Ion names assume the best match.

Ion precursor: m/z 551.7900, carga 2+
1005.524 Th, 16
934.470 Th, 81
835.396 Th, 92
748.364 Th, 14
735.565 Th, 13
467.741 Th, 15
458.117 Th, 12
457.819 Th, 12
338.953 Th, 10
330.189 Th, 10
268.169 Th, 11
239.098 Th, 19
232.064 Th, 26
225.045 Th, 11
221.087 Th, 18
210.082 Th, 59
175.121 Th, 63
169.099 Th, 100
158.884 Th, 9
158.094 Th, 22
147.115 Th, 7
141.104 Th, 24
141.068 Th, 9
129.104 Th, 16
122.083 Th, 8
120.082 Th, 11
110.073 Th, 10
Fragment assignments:
175.121,y1
748.364,y6
835.396,y7
934.470,y8
467.741,y8^2
1005.524,y9
169.099,b2
268.169,b3
158.094,y1-NH3
141.104,a2
Best match: PAVSWSKDGR
Confidence: 98%
Molecular formula: C48H75N15O15 | Error: +7.9 ppm | Bonds covered: 5 of 9 | Organism: Homo sapiens | Precursor neutral mass: 1101.565 Da | Residues the ladder does not order: W5-G9

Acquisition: Sample organism: Homo sapiens. The digesting enzyme was trypsin. Ions fragmented via HCD.